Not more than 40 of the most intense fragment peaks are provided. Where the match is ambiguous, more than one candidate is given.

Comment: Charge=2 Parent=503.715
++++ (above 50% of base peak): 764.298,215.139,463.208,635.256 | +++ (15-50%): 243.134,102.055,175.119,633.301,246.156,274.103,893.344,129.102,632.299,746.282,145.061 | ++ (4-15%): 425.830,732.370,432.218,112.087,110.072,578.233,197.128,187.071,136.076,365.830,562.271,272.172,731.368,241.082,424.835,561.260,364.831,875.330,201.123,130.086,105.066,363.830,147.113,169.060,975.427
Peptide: LEEGDGC(cam)AR
Chance of being right: 99%
Mods: carbamidomethylation on C7
Monoisotopic mass: 1005.4186 Da
Bonds covered: 7 of 8
Neutral mass: 1005.415 Da
Peak assignments:
imm E	102.055
imm R-NH3	112.087
EG-H2O internal	169.060
y1	175.119
EG internal	187.071
a2	215.139
b2	243.134
y2	246.156
y4	463.208
y5	578.233
y6	635.256
y7-H2O	746.282
y7	764.298
y8-H2O	875.330
y8	893.344

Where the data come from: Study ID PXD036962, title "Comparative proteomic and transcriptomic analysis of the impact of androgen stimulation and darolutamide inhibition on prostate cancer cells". Biological source: Homo sapiens. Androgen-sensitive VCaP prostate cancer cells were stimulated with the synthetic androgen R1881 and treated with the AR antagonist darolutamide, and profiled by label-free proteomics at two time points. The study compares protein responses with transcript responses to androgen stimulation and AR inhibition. Recorded for this sample: strain: VCaP; material: prostate cancer cell line. Proteins were cut into peptides with trypsin. The peptide ions were fragmented by HCD; the mass spectrometer was Q Exactive Plus.